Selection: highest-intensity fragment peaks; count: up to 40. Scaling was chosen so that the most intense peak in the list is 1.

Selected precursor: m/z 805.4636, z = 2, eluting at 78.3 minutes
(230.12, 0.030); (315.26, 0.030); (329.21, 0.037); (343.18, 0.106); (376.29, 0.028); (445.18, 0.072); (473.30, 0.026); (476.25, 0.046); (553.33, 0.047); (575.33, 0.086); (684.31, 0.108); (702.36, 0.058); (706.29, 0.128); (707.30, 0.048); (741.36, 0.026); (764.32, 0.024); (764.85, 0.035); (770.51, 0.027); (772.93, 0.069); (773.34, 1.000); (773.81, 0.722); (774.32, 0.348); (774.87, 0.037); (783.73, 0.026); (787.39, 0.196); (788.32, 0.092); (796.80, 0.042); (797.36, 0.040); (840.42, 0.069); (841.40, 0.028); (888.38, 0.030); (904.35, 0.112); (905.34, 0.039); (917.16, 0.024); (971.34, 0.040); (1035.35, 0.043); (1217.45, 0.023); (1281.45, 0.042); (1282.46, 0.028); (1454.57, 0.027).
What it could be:
1) [TMT6plex]-VFVMPNGM[Oxidation]LK[TMT6plex] | 0.90
Molecular formula: C68[13C]8H126N14[15N]2O17S2 | Theoretical neutral mass: 1608.9137 Da | Precursor error: -0.7 ppm | Intensity explained: 16% | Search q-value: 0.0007 | Neutral mass: 1608.913 Da | Order taken from the database: P5-L9
Explained peaks: 376.29 [y1] | 904.35 [y6] | 1035.35 [y7] | 1281.45 [y9] | 329.21 [b1] | 476.25 [b2] | 575.33 [b3] | 706.29 [b4] | 1217.45 [b9-NH3] | 707.30 [b4 M+1] | 905.34 [y6 M+1] | 1282.46 [y9 M+1]

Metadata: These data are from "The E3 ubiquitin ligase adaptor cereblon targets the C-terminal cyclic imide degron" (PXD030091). Species listed for the study: Homo sapiens and Bos taurus. Experimental condition: strain: MM.1S; material: cells. Peptides were generated by digestion with trypsin. MS2 spectra: CID, acquired on Orbitrap Fusion Lumos. Fragment masses are of low resolution, good to about 0.5 m/z.